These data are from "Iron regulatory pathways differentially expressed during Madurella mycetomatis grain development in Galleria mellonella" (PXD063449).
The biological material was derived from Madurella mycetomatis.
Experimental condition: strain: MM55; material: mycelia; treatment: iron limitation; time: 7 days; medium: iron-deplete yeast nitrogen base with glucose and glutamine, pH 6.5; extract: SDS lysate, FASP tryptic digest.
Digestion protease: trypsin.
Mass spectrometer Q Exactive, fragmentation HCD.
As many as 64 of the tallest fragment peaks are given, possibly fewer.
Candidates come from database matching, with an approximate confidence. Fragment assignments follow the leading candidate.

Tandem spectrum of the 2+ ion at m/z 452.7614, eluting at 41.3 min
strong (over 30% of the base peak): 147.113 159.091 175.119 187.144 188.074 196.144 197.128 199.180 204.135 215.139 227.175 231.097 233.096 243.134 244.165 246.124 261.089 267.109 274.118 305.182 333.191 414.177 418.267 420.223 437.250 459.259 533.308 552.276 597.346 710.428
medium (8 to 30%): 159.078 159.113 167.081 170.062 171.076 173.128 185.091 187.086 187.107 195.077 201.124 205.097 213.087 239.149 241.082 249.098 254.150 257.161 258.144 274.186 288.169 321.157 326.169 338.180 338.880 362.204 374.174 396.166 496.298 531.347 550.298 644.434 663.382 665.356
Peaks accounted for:
| m/z | ion |
|---|---|
| 147.113 | y1 |
| 187.107 | y2-NH3 |
| 201.124 | y4-NH3++ |
| 204.135 | y2 |
| 233.096 | a2 |
| 261.089 | b2 |
| 305.182 | y3 |
| 374.174 | b3 |
| 418.267 | y4 |
| 531.347 | y5 |
| 644.434 | y6 |
Top candidate: MELILTGK, 0.99
PTMs: none; Molecular formula: C40H73N9O12S; Calculated monoisotopic mass: 903.5099 Da; Precursor error: -1.9 ppm; Matched intensity: 22%; Source protein: Probable enoyl-CoA hydratase, mitochondrial (MMYC01_204105, A0A175WBW3); Position in protein: 198-205